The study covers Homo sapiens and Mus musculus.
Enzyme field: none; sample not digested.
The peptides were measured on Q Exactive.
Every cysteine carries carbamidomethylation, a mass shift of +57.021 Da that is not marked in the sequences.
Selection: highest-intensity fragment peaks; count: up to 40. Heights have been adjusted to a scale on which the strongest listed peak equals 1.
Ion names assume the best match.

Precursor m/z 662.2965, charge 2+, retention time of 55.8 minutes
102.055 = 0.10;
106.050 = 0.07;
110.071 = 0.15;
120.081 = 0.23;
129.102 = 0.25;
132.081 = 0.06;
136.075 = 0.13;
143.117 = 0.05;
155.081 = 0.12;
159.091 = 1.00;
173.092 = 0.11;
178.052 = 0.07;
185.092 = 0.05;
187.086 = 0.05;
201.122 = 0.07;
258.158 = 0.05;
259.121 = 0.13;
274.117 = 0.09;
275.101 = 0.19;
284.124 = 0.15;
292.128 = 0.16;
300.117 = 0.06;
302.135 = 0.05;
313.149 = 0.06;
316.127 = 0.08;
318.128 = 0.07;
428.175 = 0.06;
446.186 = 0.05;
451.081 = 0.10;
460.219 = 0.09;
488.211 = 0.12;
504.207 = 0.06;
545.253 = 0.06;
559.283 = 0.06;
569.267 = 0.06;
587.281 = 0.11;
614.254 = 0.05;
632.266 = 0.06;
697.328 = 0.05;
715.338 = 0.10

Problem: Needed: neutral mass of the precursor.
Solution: It is 1322.578 Da, since (m/z − 1.00728) × 2 gives that value.

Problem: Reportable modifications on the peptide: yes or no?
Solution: Negative.

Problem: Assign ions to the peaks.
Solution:
- 106.050: y1
- 292.128: y2
- 173.092: b2
- 302.135: b3
- 488.211: b4
- 587.281: b5
- 715.338: b7
- 274.117: y2-H2O
- 155.081: b2-H2O
- 284.124: b3-H2O
- 569.267: b5-H2O
- 697.328: b7-H2O
- 460.219: a4
- 559.283: a5
- 300.117: int TTD-H2O
- 316.127: int EW
- 318.128: int TTD
- 504.207: int TTDW
- 102.055: immonium E
- 159.091: immonium W

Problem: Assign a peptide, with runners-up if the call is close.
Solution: ATEWVGATTDWS
Chance of being right: 0.99